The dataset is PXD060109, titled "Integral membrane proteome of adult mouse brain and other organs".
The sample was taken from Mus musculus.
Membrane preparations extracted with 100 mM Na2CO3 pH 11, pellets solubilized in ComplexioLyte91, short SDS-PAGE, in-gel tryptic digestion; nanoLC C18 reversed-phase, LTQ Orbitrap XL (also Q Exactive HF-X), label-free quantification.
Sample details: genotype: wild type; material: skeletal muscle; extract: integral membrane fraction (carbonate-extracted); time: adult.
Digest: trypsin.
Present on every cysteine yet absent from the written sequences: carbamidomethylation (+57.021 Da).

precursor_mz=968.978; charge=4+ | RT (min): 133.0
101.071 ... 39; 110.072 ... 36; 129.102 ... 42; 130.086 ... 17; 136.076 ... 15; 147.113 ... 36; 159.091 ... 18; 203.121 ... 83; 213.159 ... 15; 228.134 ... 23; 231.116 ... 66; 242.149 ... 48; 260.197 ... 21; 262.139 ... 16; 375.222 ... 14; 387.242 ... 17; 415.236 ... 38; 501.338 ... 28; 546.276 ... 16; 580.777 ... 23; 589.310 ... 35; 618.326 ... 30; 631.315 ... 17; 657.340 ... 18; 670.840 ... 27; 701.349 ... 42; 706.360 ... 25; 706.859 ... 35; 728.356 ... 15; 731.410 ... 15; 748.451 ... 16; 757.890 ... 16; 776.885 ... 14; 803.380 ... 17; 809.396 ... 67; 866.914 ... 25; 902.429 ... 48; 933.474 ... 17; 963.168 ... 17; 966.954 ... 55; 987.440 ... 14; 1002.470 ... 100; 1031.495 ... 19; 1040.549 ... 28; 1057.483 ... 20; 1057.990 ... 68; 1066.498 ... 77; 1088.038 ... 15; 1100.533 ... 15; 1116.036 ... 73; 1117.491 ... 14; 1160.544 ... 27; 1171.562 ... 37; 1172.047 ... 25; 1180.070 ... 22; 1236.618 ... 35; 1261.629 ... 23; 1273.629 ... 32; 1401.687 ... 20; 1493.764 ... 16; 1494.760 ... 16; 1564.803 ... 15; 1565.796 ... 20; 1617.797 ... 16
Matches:
1. MVALMQEKNDLQLQVQAEADGLADAEERCDQLIK (0.99)
Elemental formula: C161H270N46O58S3
Share of listed intensity explained: 69%
Cleavages seen: 19 of 33
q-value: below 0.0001
Species: Mus musculus
Neutral mass: 3871.883 Da
Order taken from the database: M1-V2, A3-L4, Q6-E7, K8-D10, G21-D24, A25-D30, Q31-L32
Peak identities: 101.071 is imm Q; 129.102 is y1-H2O; 130.086 is y1-NH3; 147.113 is y1; 203.121 is a2; 228.134 is int(QV); 231.116 is b2; 242.149 is int(LQ); 260.197 is y2; 387.242 is a4; 415.236 is b4; 501.338 is y4; 546.276 is b5; 580.777 is b10 2+; 631.315 is y10 2+; 701.349 is b12 2+; 757.890 is b13 2+; 803.380 is b7; 809.396 is y14 2+; 866.914 is y15 2+; 902.429 is y16 2+; 966.954 is y17 2+; 1002.470 is y18 2+; 1057.990 is y19-NH3 2+; 1066.498 is y19 2+; 1116.036 is y20 2+; 1160.544 is b10; 1171.562 is y21-NH3 2+; 1180.070 is y21 2+; 1236.618 is y22 2+; 1261.629 is y10; 1273.629 is b11; 1401.687 is b12; 1617.797 is y14
Probable second peptide in the scan: GKAEAHFSLVHYAGTVDYNIIGWLDK, 3+, precursor 968.83. Ions: 262.139 is y2; 375.222 is y3; 618.326 is y5; 731.410 is y6; 1040.549 is b10; 1493.764 is y13; 1564.803 is y14